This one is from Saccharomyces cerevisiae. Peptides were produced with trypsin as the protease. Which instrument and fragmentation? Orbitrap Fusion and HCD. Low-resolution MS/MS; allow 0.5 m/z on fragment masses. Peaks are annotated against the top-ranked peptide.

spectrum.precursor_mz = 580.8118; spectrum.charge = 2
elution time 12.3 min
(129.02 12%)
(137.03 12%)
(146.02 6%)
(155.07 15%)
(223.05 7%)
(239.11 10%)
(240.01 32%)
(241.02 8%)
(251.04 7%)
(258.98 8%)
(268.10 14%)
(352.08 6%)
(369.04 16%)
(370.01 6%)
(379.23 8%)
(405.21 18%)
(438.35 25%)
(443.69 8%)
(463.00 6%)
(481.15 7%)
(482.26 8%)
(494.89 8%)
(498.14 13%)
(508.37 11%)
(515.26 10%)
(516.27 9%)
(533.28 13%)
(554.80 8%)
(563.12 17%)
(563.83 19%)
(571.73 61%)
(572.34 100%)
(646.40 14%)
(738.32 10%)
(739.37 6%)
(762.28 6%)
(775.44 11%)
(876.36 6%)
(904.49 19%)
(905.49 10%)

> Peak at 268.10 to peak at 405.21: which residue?
Observed difference: 137.11. Matching residue: histidine (H). Residue mass: 137.06.

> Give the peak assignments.
y1 +K[Label:13C(6)15N(2)] = 155.07, y2 +I = 268.10, y3 +H = 405.21, y4 +Q = 533.28, y5 +I = 646.40, y6 +E = 775.44, y7 +E = 904.49, b4 = 515.26, y1-H2O = 137.03, y6-H2O^2 = 379.23, y7-H2O^2 = 443.69, b2-H2O = 239.11, b2-NH3 = 240.01, b3-NH3 = 369.04, b4-NH3 = 498.14, b6-H2O = 738.32, b7-NH3 = 876.36, precursor-H2O^2 = 571.73, y7 iso1 = 905.49

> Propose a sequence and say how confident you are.
QQEEIQHIK[Label:13C(6)15N(2)], 0.99

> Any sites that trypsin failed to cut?
Zero missed sites.

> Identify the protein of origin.
ABC transporter ATP-binding protein ARB1 (ARB1, P40024), residues 329 to 337.

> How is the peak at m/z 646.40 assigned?
The peak at m/z 646.40 is the ion y5, which here means the last 5 residues (IQHIK), charge 1+.